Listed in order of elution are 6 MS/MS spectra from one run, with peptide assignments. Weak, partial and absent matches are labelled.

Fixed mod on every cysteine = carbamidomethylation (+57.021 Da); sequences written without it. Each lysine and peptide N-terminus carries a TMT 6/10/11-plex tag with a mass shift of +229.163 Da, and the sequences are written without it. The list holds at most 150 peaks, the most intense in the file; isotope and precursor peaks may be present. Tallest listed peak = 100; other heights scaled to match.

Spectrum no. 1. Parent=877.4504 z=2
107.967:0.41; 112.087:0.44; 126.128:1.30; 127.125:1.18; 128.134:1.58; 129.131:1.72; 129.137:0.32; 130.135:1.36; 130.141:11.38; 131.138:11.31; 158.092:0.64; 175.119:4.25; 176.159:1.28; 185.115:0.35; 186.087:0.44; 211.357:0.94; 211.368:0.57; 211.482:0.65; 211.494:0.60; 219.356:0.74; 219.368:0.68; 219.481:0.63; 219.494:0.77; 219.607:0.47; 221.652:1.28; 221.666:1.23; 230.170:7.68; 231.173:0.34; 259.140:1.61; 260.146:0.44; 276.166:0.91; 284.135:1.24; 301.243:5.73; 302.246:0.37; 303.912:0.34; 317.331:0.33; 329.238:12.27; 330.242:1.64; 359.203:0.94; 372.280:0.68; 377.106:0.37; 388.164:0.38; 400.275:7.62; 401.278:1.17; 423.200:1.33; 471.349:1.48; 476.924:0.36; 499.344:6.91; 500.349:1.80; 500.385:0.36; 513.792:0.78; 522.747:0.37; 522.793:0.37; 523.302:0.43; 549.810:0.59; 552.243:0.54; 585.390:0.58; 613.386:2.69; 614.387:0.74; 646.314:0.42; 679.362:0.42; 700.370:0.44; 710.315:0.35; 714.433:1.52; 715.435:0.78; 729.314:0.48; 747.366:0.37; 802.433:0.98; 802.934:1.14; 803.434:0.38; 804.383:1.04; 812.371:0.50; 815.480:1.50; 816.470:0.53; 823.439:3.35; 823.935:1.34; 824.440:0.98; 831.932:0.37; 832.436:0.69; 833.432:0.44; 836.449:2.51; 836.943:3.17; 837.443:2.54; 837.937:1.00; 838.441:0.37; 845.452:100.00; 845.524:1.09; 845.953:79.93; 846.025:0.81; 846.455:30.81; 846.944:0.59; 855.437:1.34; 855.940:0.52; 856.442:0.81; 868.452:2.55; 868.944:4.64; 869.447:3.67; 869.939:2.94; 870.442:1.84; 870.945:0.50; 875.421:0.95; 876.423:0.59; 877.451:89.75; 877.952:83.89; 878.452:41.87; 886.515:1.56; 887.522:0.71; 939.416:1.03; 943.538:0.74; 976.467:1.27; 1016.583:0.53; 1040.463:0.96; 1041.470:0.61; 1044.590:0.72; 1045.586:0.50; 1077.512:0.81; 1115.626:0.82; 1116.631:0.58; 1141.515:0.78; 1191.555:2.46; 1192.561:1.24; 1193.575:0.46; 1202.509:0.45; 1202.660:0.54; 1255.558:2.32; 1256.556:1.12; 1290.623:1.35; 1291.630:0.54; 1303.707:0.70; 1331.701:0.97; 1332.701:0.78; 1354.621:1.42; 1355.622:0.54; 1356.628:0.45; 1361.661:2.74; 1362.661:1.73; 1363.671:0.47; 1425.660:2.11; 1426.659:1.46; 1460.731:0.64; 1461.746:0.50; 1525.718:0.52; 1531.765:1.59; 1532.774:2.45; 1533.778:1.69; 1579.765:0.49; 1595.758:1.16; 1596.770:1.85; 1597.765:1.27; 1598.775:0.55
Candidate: VAVNTTAGTASEM[Oxidation]TR
ID confidence: very strong
Assignments:
| m/z | ion |
|---|---|
| 175.12 | y(1) |
| 276.17 | y(2) |
| 423.20 | y(3) |
| 552.24 | y(4) |
| 710.32 | y(6) |
| 939.42 | y(9) |
| 1040.46 | y(10) |
| 1141.52 | y(11) |
| 1255.56 | y(12) |
| 1354.62 | y(13) |
| 1425.66 | y(14) |
| 329.24 | b(1) |
| 400.28 | b(2) |
| 499.34 | b(3) |
| 613.39 | b(4) |
| 714.43 | b(5) |
| 815.48 | b(6) |
| 886.52 | b(7) |
| 943.54 | b(8) |
| 1044.59 | b(9) |
| 1115.63 | b(10) |
| 1202.66 | b(11) |
| 1331.70 | b(12) |
| 158.09 | y(1)-NH3 |
| 259.14 | y(2)-NH3 |
| 359.20 | y(3)-CH4SO |
| 646.31 | y(6)-CH4SO |
| 747.37 | y(7)-CH4SO |
| 804.38 | y(8)-CH4SO |
| 875.42 | y(9)-CH4SO |
| 976.47 | y(10)-CH4SO |
| 1077.51 | y(11)-CH4SO |
| 1191.56 | y(12)-CH4SO |
| 1290.62 | y(13)-CH4SO |
| 1361.66 | y(14)-CH4SO |
| 1460.73 | b(13)-H2O |
| 301.24 | a(1) |
| 372.28 | a(2) |
| 471.35 | a(3) |
| 585.39 | a(4) |
| 1303.71 | a(12) |
| 845.45 | prec-CH4SO^2 |
| 868.45 | prec-H2O^2 |
| 868.94 | prec-NH3^2 |
| 877.45 | prec^2 |
| 112.09 | imm R-NH3 |
| 230.17 | intact tag |
| 126.13 | reporter ion |
| 127.13 | reporter ion |
| 128.13 | reporter ion |
| 129.13 | reporter ion |
| 129.14 | reporter ion |
| 130.14 | reporter ion |
| 130.14 | reporter ion |
| 131.14 | reporter ion |
| 231.17 | intact tag+i |
| 260.15 | y(2)-NH3+i |
| 302.25 | a(1)+i |
| 330.24 | b(1)+i |
| 401.28 | b(2)+i |
| 500.35 | b(3)+i |
| 614.39 | b(4)+i |
| 715.44 | b(5)+i |
| 845.95 | prec-CH4SO^2+i |
| 846.46 | prec-CH4SO^2+2i |
| 869.45 | prec-NH3^2+i |
| 876.42 | y(9)-CH4SO+i |
| 877.95 | prec^2+i |
| 878.45 | prec^2+2i |
| 887.52 | b(7)+i |
| 1041.47 | y(10)+i |
| 1045.59 | b(9)+i |
| 1116.63 | b(10)+i |
| 1192.56 | y(12)-CH4SO+i |
| 1256.56 | y(12)+i |
| 1291.63 | y(13)-CH4SO+i |
| 1332.70 | b(12)+i |
| 1355.62 | y(13)+i |
| 1356.63 | y(13)+2i |
| 1362.66 | y(14)-CH4SO+i |
| 1363.67 | y(14)-CH4SO+2i |
| 1426.66 | y(14)+i |
| 1461.75 | b(13)-H2O+i |

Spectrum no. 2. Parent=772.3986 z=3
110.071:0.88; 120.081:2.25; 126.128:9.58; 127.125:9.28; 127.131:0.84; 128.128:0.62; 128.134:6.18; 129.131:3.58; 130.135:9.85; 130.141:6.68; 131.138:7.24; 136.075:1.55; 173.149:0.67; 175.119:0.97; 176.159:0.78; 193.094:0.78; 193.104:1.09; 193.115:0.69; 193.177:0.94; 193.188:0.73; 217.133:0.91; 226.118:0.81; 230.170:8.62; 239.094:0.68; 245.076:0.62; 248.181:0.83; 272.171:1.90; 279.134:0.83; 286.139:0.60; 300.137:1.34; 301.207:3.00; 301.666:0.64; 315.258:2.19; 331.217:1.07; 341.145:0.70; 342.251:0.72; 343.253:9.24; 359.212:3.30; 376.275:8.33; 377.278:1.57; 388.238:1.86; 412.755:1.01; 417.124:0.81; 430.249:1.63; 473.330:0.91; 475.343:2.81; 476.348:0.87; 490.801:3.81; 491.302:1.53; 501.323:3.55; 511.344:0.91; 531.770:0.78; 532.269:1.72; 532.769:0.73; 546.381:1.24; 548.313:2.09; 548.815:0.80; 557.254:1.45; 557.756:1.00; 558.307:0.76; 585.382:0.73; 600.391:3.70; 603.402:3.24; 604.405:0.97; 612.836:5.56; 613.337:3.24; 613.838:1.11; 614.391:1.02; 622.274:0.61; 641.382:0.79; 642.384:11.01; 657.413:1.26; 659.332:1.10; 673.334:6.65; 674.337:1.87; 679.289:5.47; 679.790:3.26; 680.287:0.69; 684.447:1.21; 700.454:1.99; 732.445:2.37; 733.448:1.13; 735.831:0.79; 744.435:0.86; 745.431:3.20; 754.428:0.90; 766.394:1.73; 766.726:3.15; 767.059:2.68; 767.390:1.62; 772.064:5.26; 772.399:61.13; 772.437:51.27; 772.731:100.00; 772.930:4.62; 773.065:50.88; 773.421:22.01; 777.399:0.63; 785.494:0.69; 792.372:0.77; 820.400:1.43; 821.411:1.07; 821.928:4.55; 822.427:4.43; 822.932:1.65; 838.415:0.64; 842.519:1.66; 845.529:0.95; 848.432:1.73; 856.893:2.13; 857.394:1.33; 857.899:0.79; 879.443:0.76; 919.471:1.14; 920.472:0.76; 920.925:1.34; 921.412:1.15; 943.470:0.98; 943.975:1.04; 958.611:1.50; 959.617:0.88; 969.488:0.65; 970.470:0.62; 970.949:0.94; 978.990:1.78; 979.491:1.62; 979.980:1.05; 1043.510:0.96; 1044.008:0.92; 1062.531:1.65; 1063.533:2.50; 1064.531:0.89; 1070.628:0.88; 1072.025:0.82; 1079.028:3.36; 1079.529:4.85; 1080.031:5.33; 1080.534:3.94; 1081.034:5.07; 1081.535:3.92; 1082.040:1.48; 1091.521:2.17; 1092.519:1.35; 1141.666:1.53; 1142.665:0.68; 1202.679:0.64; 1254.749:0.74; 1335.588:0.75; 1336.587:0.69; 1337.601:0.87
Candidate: no confident match

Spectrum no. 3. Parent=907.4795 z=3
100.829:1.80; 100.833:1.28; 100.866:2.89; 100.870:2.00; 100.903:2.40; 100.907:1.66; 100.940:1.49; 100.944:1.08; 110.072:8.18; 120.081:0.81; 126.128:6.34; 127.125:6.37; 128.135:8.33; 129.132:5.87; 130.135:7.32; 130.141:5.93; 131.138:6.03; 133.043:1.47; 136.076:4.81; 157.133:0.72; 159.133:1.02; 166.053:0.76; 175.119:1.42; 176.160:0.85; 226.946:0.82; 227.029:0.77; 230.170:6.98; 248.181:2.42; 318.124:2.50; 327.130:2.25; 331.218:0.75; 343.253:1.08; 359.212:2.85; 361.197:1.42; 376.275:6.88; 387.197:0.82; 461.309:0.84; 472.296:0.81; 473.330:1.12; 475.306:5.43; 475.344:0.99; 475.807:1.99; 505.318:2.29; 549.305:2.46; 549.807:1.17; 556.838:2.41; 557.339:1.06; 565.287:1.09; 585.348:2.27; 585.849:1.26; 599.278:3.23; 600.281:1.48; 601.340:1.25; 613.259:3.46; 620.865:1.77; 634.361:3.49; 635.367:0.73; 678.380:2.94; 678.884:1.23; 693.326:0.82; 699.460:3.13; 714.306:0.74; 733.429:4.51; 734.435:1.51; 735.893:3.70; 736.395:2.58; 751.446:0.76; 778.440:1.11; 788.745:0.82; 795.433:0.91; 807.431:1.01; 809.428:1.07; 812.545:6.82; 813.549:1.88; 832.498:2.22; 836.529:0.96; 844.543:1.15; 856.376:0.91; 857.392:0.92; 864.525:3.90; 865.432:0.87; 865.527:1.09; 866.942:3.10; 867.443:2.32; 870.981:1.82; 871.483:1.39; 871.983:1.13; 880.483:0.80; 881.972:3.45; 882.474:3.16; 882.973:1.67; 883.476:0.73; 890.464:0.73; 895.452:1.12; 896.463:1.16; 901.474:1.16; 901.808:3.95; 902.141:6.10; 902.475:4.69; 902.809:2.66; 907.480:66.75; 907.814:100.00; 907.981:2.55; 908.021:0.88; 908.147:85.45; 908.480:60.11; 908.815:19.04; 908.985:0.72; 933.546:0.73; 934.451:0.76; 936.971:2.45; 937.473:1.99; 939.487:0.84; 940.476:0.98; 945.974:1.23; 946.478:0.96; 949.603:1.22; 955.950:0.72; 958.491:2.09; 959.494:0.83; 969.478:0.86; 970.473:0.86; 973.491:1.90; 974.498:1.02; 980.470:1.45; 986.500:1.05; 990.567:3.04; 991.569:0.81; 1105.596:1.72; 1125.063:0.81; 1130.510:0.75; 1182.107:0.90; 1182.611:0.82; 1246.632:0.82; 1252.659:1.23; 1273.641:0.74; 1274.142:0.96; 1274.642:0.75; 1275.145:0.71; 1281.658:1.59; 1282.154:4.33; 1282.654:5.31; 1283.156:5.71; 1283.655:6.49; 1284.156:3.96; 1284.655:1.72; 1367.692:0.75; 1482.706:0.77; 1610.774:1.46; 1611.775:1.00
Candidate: EIELEDKFENMGAQMVK with a sodium ion in place of a proton (+21.982 Da) (unlocalised)
ID confidence: moderate
Assignments:
| m/z | ion |
|---|---|
| 376.28 | y(1) |
| 475.34 | y(2) |
| 881.97 | y(11)^2 |
| 939.49 | y(12)^2 |
| 1125.06 | y(15)^2 |
| 359.21 | b(1) |
| 472.30 | b(2) |
| 601.34 | b(3) |
| 958.49 | b(6) |
| 807.43 | b(9)^2 |
| 940.48 | b(6)-H2O |
| 331.22 | a(1) |
| 901.47 | prec-H2O^3 |
| 901.81 | prec-NH3^3 |
| 907.48 | prec^3 |
| 120.08 | imm F |
| 230.17 | intact tag |
| 126.13 | reporter ion |
| 127.13 | reporter ion |
| 128.14 | reporter ion |
| 129.13 | reporter ion |
| 130.14 | reporter ion |
| 130.14 | reporter ion |
| 131.14 | reporter ion |
| 882.47 | y(11)^2+i |
| 882.97 | y(11)^2+2i |
| 883.48 | y(11)^2+3i |
| 902.14 | prec-NH3^3+i |
| 902.48 | prec-NH3^3+2i |
| 902.81 | prec-NH3^3+3i |
| 907.81 | prec^3+i |
| 908.15 | prec^3+2i |
| 908.48 | prec^3+3i |
| 959.49 | b(6)+i |

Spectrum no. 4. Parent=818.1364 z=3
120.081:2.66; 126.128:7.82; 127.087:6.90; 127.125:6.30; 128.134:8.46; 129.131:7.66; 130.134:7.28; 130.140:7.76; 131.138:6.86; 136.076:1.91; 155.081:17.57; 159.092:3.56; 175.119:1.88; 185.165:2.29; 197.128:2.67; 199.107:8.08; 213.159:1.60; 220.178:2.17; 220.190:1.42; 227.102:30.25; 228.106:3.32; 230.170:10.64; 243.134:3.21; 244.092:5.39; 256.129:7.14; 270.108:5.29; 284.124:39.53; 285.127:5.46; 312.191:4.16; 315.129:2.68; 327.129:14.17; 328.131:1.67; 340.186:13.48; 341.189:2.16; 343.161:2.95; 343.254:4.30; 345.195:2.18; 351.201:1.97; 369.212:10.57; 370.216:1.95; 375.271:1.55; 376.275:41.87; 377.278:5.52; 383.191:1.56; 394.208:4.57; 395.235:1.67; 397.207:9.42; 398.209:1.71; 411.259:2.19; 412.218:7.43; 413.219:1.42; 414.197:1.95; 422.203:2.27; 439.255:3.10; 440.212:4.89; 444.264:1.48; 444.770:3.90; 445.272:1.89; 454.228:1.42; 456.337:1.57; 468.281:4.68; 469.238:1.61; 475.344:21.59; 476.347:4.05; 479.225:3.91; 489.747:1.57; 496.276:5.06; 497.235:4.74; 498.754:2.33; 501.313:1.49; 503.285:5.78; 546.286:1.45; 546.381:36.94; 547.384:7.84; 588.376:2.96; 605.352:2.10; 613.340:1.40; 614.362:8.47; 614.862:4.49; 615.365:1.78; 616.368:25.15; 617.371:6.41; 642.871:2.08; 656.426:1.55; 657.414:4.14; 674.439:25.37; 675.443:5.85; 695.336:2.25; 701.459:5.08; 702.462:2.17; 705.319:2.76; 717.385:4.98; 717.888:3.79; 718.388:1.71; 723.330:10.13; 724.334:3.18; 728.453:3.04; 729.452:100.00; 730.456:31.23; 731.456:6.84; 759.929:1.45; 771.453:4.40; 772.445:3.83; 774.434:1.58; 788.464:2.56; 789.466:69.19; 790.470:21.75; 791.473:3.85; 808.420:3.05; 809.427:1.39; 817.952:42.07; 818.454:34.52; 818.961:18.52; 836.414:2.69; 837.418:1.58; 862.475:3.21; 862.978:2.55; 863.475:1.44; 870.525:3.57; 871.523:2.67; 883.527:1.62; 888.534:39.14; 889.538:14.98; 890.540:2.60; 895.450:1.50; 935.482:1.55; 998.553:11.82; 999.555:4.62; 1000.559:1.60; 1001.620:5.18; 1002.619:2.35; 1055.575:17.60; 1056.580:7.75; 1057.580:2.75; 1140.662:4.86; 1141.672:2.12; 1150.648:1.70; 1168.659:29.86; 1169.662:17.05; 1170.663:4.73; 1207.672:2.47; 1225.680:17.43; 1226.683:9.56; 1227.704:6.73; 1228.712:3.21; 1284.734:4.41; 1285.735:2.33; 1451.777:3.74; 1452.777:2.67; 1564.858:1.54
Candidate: LCLIPGDGIGPEIVN[Deamidated]QAVK
ID confidence: very strong
Assignments:
| m/z | ion |
|---|---|
| 376.28 | y(1) |
| 475.34 | y(2) |
| 546.38 | y(3) |
| 674.44 | y(4) |
| 789.47 | y(5) |
| 395.24 | y(5)^2 |
| 888.53 | y(6) |
| 444.77 | y(6)^2 |
| 1001.62 | y(7) |
| 501.31 | y(7)^2 |
| 1227.70 | y(9) |
| 614.36 | y(9)^2 |
| 1284.73 | y(10) |
| 642.87 | y(10)^2 |
| 862.48 | y(15)^2 |
| 343.25 | b(1) |
| 503.29 | b(2) |
| 616.37 | b(3) |
| 729.45 | b(4) |
| 883.53 | b(6) |
| 998.55 | b(7) |
| 1055.58 | b(8) |
| 1168.66 | b(9) |
| 1225.68 | b(10) |
| 1451.78 | b(12) |
| 1564.86 | b(13) |
| 656.43 | y(4)-H2O |
| 657.41 | y(4)-NH3 |
| 772.45 | y(5)-NH3 |
| 605.35 | y(9)-H2O^2 |
| 1150.65 | b(9)-H2O |
| 1207.67 | b(10)-H2O |
| 588.38 | a(3) |
| 701.46 | a(4) |
| 1140.66 | a(9) |
| 127.09 | int PG-CO |
| 155.08 | int PG |
| 185.17 | int IV-CO |
| 199.11 | int PE-CO |
| 213.16 | int IV |
| 227.10 | int PE |
| 243.13 | int EI |
| 244.09 | int N[Deamidated]Q |
| 270.11 | int PGD |
| 284.12 | int GPE |
| 315.13 | int N[Deamidated]QA |
| 327.13 | int PGDG |
| 340.19 | int PEI |
| 343.16 | int VN[Deamidated]Q |
| 383.19 | int IPGD |
| 397.21 | int IGPE |
| 414.20 | int VN[Deamidated]QA |
| 439.26 | int PEIV |
| 440.21 | int PGDGI |
| 497.24 | int PGDGIG |
| 230.17 | intact tag |
| 126.13 | reporter ion |
| 127.13 | reporter ion |
| 128.13 | reporter ion |
| 129.13 | reporter ion |
| 130.13 | reporter ion |
| 130.14 | reporter ion |
| 131.14 | reporter ion |
| 228.11 | int PE+i |
| 285.13 | int GPE+i |
| 328.13 | int PGDG+i |
| 341.19 | int PEI+i |
| 377.28 | y(1)+i |
| 398.21 | int IGPE+i |
| 445.27 | y(6)^2+i |
| 476.35 | y(2)+i |
| 547.38 | y(3)+i |
| 614.86 | y(9)^2+i |
| 615.37 | y(9)^2+2i |
| 617.37 | b(3)+i |
| 675.44 | y(4)+i |
| 702.46 | a(4)+i |
| 730.46 | b(4)+i |
| 731.46 | b(4)+2i |
| 790.47 | y(5)+i |
| 791.47 | y(5)+2i |
| 862.98 | y(15)^2+i |
| 863.48 | y(15)^2+2i |
| 889.54 | y(6)+i |
| 890.54 | y(6)+2i |
| 999.56 | b(7)+i |
| 1000.56 | b(7)+2i |
| 1002.62 | y(7)+i |
| 1056.58 | b(8)+i |
| 1057.58 | b(8)+2i |
| 1141.67 | a(9)+i |
| 1169.66 | b(9)+i |
| 1170.66 | b(9)+2i |
| 1226.68 | b(10)+i |
| 1228.71 | y(9)+i |
| 1285.74 | y(10)+i |
| 1452.78 | b(12)+i |

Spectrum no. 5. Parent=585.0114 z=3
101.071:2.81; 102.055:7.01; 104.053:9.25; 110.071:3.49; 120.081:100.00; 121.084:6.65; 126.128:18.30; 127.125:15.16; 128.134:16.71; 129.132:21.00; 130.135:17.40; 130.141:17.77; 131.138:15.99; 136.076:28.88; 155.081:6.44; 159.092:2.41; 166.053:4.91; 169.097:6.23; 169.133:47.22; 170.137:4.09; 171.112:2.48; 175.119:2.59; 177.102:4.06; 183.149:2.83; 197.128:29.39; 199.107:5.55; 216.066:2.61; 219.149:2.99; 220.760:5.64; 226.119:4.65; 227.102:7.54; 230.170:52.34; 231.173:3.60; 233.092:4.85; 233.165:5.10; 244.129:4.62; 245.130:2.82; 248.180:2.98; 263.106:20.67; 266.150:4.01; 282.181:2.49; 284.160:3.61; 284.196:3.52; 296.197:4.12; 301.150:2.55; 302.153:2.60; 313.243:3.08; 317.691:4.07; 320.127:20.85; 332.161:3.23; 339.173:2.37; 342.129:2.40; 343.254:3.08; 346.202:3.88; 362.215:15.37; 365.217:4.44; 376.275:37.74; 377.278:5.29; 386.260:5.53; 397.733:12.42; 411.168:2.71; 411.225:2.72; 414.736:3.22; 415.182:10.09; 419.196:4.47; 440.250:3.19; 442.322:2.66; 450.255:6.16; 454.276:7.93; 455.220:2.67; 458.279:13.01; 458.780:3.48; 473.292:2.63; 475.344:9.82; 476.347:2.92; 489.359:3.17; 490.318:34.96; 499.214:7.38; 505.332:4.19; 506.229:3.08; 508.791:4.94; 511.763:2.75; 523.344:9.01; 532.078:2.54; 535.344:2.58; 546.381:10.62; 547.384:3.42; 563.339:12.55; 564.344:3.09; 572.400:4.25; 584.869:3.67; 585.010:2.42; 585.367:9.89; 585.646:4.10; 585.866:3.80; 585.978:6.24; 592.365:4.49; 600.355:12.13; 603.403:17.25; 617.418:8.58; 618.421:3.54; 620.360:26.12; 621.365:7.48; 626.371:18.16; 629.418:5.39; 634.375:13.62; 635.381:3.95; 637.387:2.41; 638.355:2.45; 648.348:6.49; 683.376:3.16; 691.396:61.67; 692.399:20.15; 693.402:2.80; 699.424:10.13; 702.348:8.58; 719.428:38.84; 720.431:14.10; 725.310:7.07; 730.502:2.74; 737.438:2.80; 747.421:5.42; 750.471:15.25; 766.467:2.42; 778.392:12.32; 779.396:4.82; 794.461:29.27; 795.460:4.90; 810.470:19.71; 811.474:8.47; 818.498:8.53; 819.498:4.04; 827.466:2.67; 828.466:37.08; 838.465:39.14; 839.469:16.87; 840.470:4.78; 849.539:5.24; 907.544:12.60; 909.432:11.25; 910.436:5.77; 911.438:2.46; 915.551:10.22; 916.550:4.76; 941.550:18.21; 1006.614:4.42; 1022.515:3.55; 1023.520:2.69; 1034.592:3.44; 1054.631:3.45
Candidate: GYLAGFPVVD[Dehydrated]FK
ID confidence: strong
Assignments:
| m/z | ion |
|---|---|
| 376.28 | y(1) |
| 523.34 | y(2) |
| 620.36 | y(3) |
| 719.43 | y(4) |
| 818.50 | y(5) |
| 915.55 | y(6) |
| 458.28 | y(6)^2 |
| 450.26 | b(2) |
| 563.34 | b(3) |
| 634.38 | b(4) |
| 691.40 | b(5) |
| 838.47 | b(6) |
| 1034.59 | b(8) |
| 505.33 | y(2)-H2O |
| 535.34 | a(3) |
| 810.47 | a(6) |
| 585.01 | prec^3 |
| 296.20 | int PVV |
| 120.08 | imm F |
| 136.08 | imm Y |
| 230.17 | intact tag |
| 126.13 | reporter ion |
| 127.13 | reporter ion |
| 128.13 | reporter ion |
| 129.13 | reporter ion |
| 130.14 | reporter ion |
| 130.14 | reporter ion |
| 131.14 | reporter ion |
| 121.08 | imm F+i |
| 231.17 | intact tag+i |
| 377.28 | y(1)+i |
| 458.78 | y(6)^2+i |
| 564.34 | b(3)+i |
| 621.37 | y(3)+i |
| 635.38 | b(4)+i |
| 692.40 | b(5)+i |
| 693.40 | b(5)+2i |
| 720.43 | y(4)+i |
| 811.47 | a(6)+i |
| 819.50 | y(5)+i |
| 839.47 | b(6)+i |
| 840.47 | b(6)+2i |
| 916.55 | y(6)+i |

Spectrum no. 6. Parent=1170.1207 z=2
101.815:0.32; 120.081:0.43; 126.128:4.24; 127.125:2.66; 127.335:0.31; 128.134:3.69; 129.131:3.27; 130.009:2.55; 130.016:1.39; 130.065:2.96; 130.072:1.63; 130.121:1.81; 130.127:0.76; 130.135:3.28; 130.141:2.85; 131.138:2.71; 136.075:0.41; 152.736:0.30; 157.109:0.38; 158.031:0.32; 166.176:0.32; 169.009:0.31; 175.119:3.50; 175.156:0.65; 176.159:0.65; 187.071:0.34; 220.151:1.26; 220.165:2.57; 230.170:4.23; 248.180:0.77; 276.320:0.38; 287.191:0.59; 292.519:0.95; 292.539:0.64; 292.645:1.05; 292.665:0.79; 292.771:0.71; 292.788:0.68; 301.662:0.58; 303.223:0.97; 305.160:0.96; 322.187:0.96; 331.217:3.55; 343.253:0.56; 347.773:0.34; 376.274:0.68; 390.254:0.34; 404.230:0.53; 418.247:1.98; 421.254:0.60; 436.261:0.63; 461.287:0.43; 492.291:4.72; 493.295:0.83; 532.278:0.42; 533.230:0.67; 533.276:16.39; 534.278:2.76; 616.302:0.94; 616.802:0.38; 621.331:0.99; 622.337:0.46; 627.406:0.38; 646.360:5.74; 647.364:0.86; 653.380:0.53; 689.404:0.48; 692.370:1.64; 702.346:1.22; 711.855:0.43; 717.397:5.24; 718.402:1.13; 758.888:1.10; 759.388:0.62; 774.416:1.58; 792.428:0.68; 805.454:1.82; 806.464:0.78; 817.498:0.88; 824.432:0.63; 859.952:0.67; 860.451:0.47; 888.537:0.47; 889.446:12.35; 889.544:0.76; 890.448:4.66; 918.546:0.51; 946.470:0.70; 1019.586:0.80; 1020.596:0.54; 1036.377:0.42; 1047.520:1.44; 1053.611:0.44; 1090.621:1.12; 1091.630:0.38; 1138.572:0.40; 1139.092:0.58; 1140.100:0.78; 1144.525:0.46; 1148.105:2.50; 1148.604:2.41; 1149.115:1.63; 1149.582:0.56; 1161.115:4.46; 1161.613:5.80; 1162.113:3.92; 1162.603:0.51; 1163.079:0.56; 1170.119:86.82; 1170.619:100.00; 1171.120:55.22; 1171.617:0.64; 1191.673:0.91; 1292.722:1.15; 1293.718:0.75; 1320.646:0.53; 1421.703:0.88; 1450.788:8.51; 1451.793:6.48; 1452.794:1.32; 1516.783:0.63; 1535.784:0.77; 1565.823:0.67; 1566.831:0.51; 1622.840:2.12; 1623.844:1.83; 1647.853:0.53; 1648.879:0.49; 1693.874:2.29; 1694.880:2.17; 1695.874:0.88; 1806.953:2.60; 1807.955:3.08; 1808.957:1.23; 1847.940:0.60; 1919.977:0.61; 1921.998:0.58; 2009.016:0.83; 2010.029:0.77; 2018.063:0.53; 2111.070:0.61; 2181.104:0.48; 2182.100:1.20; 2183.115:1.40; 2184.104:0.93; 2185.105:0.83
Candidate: TSDIAGDGTTTATILAQ[Deamidated]AVFR
ID confidence: very strong
Assignments:
| m/z | ion |
|---|---|
| 175.12 | y(1) |
| 322.19 | y(2) |
| 421.25 | y(3) |
| 492.29 | y(4) |
| 621.33 | y(5) |
| 692.37 | y(6) |
| 805.45 | y(7) |
| 918.55 | y(8) |
| 1019.59 | y(9) |
| 1090.62 | y(10) |
| 1191.67 | y(11) |
| 1292.72 | y(12) |
| 1450.79 | y(14) |
| 1565.82 | y(15) |
| 1622.84 | y(16) |
| 1693.87 | y(17) |
| 1806.95 | y(18) |
| 1922.00 | y(19) |
| 2009.02 | y(20) |
| 331.22 | b(1) |
| 418.25 | b(2) |
| 533.28 | b(3) |
| 646.36 | b(4) |
| 717.40 | b(5) |
| 774.42 | b(6) |
| 889.45 | b(7) |
| 946.47 | b(8) |
| 1047.52 | b(9) |
| 1320.65 | b(12) |
| 1421.70 | b(13) |
| 1647.85 | b(15) |
| 1847.94 | b(17) |
| 2018.06 | b(19) |
| 157.11 | y(1)-H2O |
| 305.16 | y(2)-NH3 |
| 404.23 | y(3)-NH3 |
| 1516.78 | b(14)-H2O |
| 303.22 | a(1) |
| 390.25 | a(2) |
| 689.40 | a(5) |
| 1161.12 | prec-H2O^2 |
| 1170.12 | prec^2 |
| 120.08 | imm F |
| 230.17 | intact tag |
| 126.13 | reporter ion |
| 127.13 | reporter ion |
| 128.13 | reporter ion |
| 129.13 | reporter ion |
| 130.14 | reporter ion |
| 130.14 | reporter ion |
| 131.14 | reporter ion |
| 493.30 | y(4)+i |
| 534.28 | b(3)+i |
| 622.34 | y(5)+i |
| 647.36 | b(4)+i |
| 718.40 | b(5)+i |
| 806.46 | y(7)+i |
| 890.45 | b(7)+i |
| 1020.60 | y(9)+i |
| 1091.63 | y(10)+i |
| 1161.61 | prec-H2O^2+i |
| 1162.11 | prec-H2O^2+2i |
| 1170.62 | prec^2+i |
| 1171.12 | prec^2+2i |
| 1171.62 | prec^2+3i |
| 1293.72 | y(12)+i |
| 1451.79 | y(14)+i |
| 1452.79 | y(14)+2i |
| 1566.83 | y(15)+i |
| 1623.84 | y(16)+i |
| 1694.88 | y(17)+i |
| 1695.87 | y(17)+2i |
| 1807.96 | y(18)+i |
| 1808.96 | y(18)+2i |
| 2010.03 | y(20)+i |

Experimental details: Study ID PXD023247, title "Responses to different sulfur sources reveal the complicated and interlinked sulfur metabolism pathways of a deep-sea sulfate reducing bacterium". Source organism: Oceanidesulfovibrio marinus. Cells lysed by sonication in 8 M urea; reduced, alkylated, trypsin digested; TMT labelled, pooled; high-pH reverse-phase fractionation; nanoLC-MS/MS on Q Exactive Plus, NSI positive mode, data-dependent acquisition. The sample: run type: fraction series; strain: CS1; material: cells. Enzyme: trypsin. Fragmentation: HCD; instrument: Q Exactive Plus.